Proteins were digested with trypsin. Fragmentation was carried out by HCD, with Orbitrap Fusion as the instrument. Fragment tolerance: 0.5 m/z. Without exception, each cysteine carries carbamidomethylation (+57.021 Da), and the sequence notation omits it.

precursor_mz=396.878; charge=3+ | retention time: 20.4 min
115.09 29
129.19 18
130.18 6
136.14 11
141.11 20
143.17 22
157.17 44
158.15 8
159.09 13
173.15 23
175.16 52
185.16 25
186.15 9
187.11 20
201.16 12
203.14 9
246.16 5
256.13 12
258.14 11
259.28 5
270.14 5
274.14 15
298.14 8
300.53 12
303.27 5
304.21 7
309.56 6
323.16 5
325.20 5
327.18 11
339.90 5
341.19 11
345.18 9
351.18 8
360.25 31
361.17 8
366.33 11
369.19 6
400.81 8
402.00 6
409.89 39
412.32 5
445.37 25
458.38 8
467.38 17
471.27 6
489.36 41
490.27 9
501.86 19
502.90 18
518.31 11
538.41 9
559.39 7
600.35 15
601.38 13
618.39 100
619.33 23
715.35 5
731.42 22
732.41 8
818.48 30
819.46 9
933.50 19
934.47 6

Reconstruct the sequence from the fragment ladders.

Precursor m/z 396.878, charge 3+, neutral mass 1187.612 Da.

Take water plus a proton (19.018) as the start and read the y series from the C-terminus:
y1 175.16: +156.14 = R
y2 303.27: +128.11 = K/Q
y3 360.25: +56.98 = G
y4 489.36: +129.11 = E
y5 618.39: +129.03 = E
y6 731.42: +113.03 = L/I
y7 818.48: +87.06 = S
y8 933.50: +115.02 = D
Last y ion to whole peptide (MH+): 255.12 = perhaps R + V (order unknown)

b ladder (N-terminus first), start = proton (1.007):
b2 185.16: +184.15 = perhaps A + L/I, or P + S (order unknown)
b3 256.13: +70.97 = A

Sequence with mass gaps: <gap 184.15>ADSLEEG(K/Q)R. L is written for L/I.

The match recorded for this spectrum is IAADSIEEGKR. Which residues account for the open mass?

IA accounts for the 184.15 gap (calc. 184.121).
The whole peptide comes to 1187.615 Da, against 1187.612 measured.

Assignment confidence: 99%
Fragment assignments: 157.17 = a2 or y1-H2O | 175.16 = y1 | 185.16 = b2 | 256.13 = b3 | 303.27 = y2 | 309.56 = y5²⁺ | 360.25 = y3 | 361.17 = y3 13C | 366.33 = y6²⁺ | 409.89 = y7²⁺ | 467.38 = y8²⁺ | 471.27 = y4-H2O | 489.36 = y4 | 490.27 = y4 13C | 538.41 = y10²⁺ | 600.35 = y5-H2O | 618.39 = y5 | 619.33 = y5 13C | 731.42 = y6 | 732.41 = y6 13C | 818.48 = y7 | 819.46 = y7 13C | 933.50 = y8 | 934.47 = y8 13C